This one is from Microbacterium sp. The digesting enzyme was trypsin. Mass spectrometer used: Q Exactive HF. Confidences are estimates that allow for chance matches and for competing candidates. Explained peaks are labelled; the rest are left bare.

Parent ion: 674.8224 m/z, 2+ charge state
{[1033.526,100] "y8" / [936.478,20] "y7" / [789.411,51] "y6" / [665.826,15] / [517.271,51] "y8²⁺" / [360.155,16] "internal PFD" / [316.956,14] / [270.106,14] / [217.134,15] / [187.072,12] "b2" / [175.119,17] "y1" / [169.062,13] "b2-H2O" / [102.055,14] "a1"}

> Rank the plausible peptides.
EGEPFDEELKR (prob. 0.99)

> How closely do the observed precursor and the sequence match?
By calculation the m/z is 674.8226, which means an error of -0.3 ppm.